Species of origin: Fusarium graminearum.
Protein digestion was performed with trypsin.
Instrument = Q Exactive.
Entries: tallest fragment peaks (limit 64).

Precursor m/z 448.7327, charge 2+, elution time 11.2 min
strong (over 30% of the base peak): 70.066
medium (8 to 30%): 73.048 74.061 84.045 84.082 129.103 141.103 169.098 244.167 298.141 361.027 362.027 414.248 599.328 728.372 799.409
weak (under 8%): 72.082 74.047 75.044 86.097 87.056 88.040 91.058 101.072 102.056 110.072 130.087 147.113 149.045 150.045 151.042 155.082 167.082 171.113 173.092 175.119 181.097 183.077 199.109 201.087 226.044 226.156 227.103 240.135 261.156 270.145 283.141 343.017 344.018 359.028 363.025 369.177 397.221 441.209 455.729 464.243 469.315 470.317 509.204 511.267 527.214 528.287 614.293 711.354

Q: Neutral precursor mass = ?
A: Computed: 895.451 Da. Method: (m/z − 1.00728) × 2.

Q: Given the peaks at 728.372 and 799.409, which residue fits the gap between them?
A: Between the peaks lies a gap of 71.037, matching alanine (A), for which the residue mass is 71.037.

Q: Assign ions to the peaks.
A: 70.066 (Imm-P); 84.045 (Imm-E-H2O); 87.056 (Imm-N); 102.056 (Imm-E); 141.103 (a2); 169.098 (b2); 173.092 (AE-CO internal); 175.119 (y1); 183.077 (AE-H2O internal); 201.087 (AE internal); 240.135 (PAA internal); 270.145 (a3); 283.141 (ANP internal); 298.141 (b3); 369.177 (b4); 397.221 (y4-NH3); 414.248 (y4); 511.267 (y5-NH3); 528.287 (y5); 599.328 (y6); 728.372 (y7); 799.409 (y8)

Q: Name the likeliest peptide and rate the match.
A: PAEANPAAR 0.99

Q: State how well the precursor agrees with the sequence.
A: Computed m/z 448.7329, giving -0.4 ppm error.

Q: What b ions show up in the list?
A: b2, b3 and b4.

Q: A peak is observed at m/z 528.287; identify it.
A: Peak at m/z 528.287, assigned y5: the last 5 residues (NPAAR), charge 1+.